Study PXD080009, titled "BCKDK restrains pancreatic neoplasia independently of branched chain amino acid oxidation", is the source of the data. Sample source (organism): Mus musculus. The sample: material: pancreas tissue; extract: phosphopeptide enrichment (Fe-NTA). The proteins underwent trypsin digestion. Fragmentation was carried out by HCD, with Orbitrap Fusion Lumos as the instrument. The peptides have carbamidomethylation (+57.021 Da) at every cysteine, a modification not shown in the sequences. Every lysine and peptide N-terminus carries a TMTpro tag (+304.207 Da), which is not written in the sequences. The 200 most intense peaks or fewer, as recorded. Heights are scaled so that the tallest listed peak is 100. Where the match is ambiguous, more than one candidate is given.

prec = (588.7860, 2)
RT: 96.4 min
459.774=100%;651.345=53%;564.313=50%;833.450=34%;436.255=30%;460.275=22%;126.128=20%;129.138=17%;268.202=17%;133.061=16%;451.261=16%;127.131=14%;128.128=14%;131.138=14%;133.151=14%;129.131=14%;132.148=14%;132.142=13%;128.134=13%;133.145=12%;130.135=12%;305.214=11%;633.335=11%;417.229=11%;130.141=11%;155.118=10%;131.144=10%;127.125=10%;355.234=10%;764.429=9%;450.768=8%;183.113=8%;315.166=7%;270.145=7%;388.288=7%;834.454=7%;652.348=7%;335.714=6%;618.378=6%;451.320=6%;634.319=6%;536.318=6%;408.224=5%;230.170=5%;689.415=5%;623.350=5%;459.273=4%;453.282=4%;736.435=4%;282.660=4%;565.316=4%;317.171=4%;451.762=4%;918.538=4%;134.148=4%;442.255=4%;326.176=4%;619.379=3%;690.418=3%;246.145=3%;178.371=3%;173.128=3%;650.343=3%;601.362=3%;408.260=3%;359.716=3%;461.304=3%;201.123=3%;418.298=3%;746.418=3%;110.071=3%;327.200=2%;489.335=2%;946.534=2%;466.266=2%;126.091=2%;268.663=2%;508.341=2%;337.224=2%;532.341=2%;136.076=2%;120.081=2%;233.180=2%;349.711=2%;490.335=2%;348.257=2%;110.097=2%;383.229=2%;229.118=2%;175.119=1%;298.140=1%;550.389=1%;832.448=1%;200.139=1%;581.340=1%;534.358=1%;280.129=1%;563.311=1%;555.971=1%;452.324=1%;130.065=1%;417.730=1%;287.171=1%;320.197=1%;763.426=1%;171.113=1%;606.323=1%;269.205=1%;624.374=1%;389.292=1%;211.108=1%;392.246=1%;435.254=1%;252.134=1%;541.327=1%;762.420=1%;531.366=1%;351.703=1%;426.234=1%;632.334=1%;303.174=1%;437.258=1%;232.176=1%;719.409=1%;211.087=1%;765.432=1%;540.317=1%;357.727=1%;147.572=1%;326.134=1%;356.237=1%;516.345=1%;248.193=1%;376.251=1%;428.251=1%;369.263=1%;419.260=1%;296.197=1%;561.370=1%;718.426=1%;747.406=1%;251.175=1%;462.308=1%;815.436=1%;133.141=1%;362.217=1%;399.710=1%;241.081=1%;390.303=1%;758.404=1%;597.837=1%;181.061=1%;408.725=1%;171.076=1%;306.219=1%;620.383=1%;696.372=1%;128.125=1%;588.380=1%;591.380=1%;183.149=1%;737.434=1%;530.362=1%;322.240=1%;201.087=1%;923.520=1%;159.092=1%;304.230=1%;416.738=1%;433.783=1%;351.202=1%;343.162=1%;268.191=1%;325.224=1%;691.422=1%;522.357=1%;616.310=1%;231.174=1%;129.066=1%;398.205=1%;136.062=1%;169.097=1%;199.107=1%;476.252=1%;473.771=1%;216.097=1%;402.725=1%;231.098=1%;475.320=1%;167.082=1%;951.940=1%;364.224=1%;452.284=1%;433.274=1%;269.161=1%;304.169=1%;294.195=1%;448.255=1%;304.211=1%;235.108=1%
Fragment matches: y2 +LN (246.145); b1 +M (436.255); b2 +Q (564.313); b3 +S (651.345); b4 +L (764.429); y2-17 (229.118); y3-98 (315.166); y4-98 (428.251); b3-18 (633.335); b3-17 (634.319); b4-18 (746.418); b4-17 (747.406); b5-98 (833.450); b6-98 (946.534); a1 (408.260); a2 (536.318); a3 (623.350); a4 (736.435); intact tag (305.214); tag reporter (126.128); tag reporter (127.125); tag reporter (127.131); tag reporter (128.125); tag reporter (128.128); tag reporter (128.134); tag reporter (129.131); tag reporter (129.138); tag reporter (130.135); tag reporter (130.141); tag reporter (131.138); tag reporter (131.144); tag reporter (132.142); tag reporter (132.148); tag reporter (133.141); tag reporter (133.145); tag reporter (133.151); tag reporter (134.148); intact tag isotope (306.219); b1 isotope (437.258); b2 isotope (565.316); b3 isotope (652.348); a4 isotope (737.434); b4 isotope (765.432); b5-98 isotope (834.454)
Best match: MQSLS[Phospho]LN (0.99)
Mods: phosphorylation on S5
Chemical formula: C40[13C]7H83N10[15N]2O18PS
Monoisotopic mass: 1175.5582 Da
Intensity explained: 51%
Cleavages seen: 5 of 6
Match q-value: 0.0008
Source protein: 28 kDa heat- and acid-stable phosphoprotein (Pdap1, Q3UHX2)
Residues: 174-180
Organism: Mus musculus
Precursor neutral mass: 1175.557 Da
Cleavage: one end was not made by the enzyme
Order not fixed by the main ion series: L6-N7